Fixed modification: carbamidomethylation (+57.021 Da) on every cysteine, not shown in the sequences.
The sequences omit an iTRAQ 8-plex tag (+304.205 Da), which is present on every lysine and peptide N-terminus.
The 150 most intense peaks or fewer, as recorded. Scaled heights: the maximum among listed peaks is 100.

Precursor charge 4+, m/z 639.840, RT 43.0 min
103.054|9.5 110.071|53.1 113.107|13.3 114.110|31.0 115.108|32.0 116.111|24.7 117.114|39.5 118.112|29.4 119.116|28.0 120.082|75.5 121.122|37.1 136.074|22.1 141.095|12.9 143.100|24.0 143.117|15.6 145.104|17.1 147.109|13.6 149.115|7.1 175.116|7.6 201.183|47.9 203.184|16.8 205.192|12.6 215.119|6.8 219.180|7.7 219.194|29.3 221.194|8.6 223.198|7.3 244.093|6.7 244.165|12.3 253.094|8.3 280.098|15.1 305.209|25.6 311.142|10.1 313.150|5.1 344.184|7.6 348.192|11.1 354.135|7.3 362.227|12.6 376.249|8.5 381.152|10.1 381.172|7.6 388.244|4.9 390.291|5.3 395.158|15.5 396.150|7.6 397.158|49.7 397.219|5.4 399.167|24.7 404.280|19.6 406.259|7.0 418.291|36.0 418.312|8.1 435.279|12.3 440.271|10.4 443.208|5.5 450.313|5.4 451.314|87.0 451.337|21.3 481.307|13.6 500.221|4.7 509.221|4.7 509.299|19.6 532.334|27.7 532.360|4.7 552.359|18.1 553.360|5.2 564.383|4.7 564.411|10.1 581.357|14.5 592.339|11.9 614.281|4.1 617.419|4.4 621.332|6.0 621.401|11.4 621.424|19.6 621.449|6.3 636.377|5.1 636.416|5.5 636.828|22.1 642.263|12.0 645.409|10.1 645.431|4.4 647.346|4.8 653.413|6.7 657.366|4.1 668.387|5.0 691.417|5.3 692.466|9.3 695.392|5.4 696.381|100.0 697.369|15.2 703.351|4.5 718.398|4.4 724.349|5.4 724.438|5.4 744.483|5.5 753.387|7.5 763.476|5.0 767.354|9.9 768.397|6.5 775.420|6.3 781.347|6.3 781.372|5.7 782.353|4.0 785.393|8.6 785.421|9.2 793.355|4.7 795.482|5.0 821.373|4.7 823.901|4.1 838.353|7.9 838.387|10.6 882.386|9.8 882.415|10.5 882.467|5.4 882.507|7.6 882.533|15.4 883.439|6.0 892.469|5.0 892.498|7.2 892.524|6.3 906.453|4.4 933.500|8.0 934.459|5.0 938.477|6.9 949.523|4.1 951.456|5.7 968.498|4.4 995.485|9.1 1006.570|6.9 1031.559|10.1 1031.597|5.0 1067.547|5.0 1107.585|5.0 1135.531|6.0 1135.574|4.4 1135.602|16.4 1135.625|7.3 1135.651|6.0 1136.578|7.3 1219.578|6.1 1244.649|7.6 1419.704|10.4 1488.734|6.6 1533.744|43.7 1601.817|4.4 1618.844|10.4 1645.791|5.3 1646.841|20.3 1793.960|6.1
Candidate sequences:
#1 LYDPVGGEHFNIFAAGLK (almost certain, 98%)
Calculated monoisotopic mass: 2555.3998 Da
Intensity explained: 42%
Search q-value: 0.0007
Measured neutral mass: 2555.331 Da
Order not shown by the fragments: none
Explained peaks: y1 +K = 451.314, y2 +L = 564.411, y3 +G = 621.424, y4 +A = 692.466, y5 +A = 763.476, y14++ = 882.507, b1 +L = 418.291, b2 +Y = 581.357, b3 +D = 696.381, b5 +PV = 892.498, b6 +G = 949.523, b7 +G = 1006.570, b8 +E = 1135.602, b9++ +H = 636.828, b10 +F = 1419.704, b11 +N = 1533.744, b11++ = 767.354, b12 +I = 1646.841, b12++ = 823.901, b13 +F = 1793.960, b15++ +AA = 968.498, b4-H2O = 775.420, a1 = 390.291, a3 = 668.387, a8 = 1107.585, a12 = 1618.844, internal GGE = 244.093, internal GGEH = 381.152, immonium H = 110.071, immonium Y = 136.074, whole tag = 305.209, reporter = 113.107, reporter = 114.110, reporter = 115.108, reporter = 116.111, reporter = 117.114, reporter = 118.112, reporter = 119.116, reporter = 121.122
Probably co-isolated: GFFEVTHDVSHLTCADFLR/4 at m/z 639.56, with y1 = 175.116, b2 = 509.299, y5 = 621.332, y6 = 781.372, b4 = 785.421, y7 = 882.415, y8 = 995.485, y10 = 1219.578

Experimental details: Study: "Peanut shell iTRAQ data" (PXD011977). The origin of the sample is Arachis hypogaea. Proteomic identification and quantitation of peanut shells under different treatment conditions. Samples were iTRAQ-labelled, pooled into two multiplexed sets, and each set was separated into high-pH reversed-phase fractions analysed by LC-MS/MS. Conditions of this sample: run type: fraction series; material: shell; extract: high-pH reversed-phase peptide fraction; itraq channels: mixed treatment conditions. Protease used: trypsin. Source instrument: TripleTOF 5600.